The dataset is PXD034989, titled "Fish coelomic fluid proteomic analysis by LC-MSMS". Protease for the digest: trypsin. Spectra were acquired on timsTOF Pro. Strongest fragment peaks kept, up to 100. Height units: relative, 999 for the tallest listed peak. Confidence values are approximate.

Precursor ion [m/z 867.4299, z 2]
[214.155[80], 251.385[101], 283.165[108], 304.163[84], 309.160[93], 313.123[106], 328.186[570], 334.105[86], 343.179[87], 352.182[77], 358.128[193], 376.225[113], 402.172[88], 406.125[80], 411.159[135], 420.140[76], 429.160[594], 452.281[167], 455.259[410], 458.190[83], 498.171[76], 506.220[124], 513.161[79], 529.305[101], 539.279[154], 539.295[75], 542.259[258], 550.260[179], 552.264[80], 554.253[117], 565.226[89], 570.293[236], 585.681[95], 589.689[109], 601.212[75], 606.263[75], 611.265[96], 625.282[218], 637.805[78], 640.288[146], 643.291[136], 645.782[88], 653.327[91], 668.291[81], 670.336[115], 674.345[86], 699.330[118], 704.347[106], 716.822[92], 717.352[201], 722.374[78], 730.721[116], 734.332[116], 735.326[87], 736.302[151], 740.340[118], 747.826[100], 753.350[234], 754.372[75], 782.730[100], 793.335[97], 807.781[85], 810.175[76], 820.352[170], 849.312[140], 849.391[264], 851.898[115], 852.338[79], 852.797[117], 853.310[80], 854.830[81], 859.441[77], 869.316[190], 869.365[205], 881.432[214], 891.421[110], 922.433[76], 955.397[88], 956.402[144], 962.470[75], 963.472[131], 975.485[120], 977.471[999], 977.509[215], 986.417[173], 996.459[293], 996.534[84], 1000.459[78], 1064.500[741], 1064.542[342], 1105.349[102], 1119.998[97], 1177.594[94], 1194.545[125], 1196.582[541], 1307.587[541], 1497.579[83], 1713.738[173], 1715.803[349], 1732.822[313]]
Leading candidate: VIDVNESPYFDPNPK
Conf.: 0.90
Mods: none | Precursor error: +8.3 ppm | Matched intensity: 24% | Bonds covered: 6 of 14 | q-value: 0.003 | Stretches of unproven order: V1-D3, N5-E6, P8-Y9, F10-D11, P12-K15
Peak assignments:
455.259 → y4
717.352 → y6
977.471 → y8
1064.500 → y9
1307.587 → y11
328.186 → b3
670.336 → b6
645.782 → y11-NH3^2
740.340 → b7-NH3
1000.459 → b9-NH3
458.190 → int DVNE